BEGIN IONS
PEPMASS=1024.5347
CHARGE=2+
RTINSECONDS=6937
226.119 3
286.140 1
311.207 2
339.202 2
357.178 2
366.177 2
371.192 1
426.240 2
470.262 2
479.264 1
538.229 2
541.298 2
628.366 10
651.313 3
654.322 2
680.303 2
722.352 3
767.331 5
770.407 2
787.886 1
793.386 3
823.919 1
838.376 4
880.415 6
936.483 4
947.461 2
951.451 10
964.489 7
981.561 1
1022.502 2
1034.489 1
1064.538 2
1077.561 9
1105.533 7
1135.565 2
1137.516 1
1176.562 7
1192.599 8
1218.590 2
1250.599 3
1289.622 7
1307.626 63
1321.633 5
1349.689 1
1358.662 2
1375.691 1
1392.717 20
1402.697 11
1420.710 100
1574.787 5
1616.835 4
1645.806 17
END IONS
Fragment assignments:
ion	m/z
y(7)	628.37
b(3) +VAD	286.14
b(4) +A	357.18
b(5) +L	470.26
b(6) +A	541.30
b(9) +SAA	770.41
b(11) +GH	964.49
b(12) +L	1077.56
b(13) +D	1192.60
b(14) +D	1307.63
b(14)++	654.32
b(15) +L	1420.71
b(17) +PG	1574.79
b(17)++	787.89
b(18) +A	1645.81
b(14)-H2O	1289.62
b(15)-H2O	1402.70
a(15)	1392.72
internal PGA	226.12
internal LPGA	339.20
internal HLD	366.18
internal ADAL	371.19
Potential peptides:
* VADALASAAGHLDDLPGALSAL - confident
Mods: none
Calculated mass: 2047.0586 Da
Intensity explained: 76%
Bonds covered: 12 of 21
Protein: Hemoglobin subunit alpha (Hba, P01942)
Protein positions: 63-84
Organism: Mus musculus
Measured neutral mass: 2047.055 Da
Residues whose order the peaks leave open: V1-D3, S7-A9, G10-H11, P16-G17, L19-L22

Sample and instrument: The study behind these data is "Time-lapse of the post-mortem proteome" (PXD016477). Sample source (organism): Mus musculus. Sample conditions: strain: CBB6F1; material: mandible (dentary); genotype: wild type; treatment: post-mortem at 21 °C; time: 24 h post-mortem. Cleavage enzyme: trypsin. The spectra were recorded on Q Exactive.